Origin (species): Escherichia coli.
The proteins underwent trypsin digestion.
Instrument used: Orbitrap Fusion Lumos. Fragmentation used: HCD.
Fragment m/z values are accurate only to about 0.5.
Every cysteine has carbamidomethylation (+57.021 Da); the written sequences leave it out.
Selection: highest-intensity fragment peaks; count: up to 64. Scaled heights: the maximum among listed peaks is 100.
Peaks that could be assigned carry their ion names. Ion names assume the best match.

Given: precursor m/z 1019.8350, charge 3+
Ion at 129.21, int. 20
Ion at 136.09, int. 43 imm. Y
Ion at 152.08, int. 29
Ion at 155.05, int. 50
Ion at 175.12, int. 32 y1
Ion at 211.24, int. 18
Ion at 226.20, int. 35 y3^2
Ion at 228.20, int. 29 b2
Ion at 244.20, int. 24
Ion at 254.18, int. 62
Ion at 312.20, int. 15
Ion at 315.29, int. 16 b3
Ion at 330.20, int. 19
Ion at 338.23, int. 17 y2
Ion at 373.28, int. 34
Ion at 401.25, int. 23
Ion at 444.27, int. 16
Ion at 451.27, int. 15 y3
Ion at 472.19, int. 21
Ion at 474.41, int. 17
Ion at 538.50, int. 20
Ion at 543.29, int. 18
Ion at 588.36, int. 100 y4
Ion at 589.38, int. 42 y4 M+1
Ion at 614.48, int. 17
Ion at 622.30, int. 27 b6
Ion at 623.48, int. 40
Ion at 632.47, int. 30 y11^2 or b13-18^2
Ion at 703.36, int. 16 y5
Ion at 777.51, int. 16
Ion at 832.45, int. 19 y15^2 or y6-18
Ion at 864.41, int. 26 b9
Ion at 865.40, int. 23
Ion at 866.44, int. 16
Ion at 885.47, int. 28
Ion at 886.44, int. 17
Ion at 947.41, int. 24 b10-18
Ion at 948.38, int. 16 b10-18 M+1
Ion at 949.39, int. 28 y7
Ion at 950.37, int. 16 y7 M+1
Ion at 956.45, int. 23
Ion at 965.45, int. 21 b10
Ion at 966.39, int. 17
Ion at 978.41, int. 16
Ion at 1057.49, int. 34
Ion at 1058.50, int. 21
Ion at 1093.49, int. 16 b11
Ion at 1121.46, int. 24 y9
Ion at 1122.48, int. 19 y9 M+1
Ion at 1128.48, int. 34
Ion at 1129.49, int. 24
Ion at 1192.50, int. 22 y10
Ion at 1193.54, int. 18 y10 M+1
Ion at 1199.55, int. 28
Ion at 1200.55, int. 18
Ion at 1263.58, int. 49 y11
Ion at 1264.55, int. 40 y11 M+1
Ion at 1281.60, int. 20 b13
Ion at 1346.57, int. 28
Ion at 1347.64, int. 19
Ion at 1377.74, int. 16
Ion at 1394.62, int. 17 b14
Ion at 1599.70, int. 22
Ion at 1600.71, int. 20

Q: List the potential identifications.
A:
- VQSGIHGNATQTSIPGVFAAGDVM[Oxidation]DHIYR (confident, 99%)

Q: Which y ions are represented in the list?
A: y1, y2, y3, y4, y5, y7, y9, y10 and y11.